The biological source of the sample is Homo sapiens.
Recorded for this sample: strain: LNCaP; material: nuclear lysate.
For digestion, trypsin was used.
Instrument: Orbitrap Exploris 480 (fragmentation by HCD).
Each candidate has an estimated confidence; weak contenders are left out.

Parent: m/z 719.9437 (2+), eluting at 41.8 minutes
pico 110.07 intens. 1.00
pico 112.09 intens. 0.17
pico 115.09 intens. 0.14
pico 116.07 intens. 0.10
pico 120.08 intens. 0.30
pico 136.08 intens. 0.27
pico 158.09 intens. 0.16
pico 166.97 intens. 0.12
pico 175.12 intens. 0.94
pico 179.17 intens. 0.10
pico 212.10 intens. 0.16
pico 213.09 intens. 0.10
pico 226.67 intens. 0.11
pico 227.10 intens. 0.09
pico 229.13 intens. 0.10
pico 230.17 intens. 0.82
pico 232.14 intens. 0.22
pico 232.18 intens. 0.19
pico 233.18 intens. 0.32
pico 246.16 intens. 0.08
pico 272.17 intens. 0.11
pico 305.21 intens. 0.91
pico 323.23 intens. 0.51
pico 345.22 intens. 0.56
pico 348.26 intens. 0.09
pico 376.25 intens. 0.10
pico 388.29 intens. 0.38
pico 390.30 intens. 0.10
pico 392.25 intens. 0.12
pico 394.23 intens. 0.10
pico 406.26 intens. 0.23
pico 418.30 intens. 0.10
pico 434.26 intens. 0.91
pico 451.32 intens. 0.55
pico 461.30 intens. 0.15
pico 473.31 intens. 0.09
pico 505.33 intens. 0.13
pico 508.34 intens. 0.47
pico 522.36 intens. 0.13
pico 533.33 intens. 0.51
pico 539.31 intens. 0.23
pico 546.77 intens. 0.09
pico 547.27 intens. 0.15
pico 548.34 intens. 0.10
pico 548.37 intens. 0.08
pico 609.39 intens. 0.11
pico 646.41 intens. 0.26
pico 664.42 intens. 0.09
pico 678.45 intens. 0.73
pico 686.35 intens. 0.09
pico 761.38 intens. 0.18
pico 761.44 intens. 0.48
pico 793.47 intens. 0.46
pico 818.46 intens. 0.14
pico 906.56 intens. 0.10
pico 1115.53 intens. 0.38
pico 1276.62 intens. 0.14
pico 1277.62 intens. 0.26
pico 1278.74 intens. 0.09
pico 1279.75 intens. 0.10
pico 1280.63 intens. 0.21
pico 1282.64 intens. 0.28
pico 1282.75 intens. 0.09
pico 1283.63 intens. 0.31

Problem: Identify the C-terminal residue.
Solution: K = lysine.

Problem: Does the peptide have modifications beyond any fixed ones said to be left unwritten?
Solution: Yes. Modification(s): a TMTpro tag on the N-terminus, deamidation on N4 and a TMTpro tag on K8.

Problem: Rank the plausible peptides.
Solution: [+304.2071]-EVLN[+0.9840]GLGK[+304.2071]
P(correct): 99%
Competing matches: none in contention

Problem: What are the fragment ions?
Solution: tag ion (305.21), a1 (406.26), b1 (434.26), y1 (451.32), a2 (505.33), y2 (508.34), b2 (533.33), b3 (646.41), y4 (678.45), b4 (761.44), y5 (793.47), b5 (818.46), y6 (906.56)

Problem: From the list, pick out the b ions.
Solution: b1, b2, b3, b4 and b5.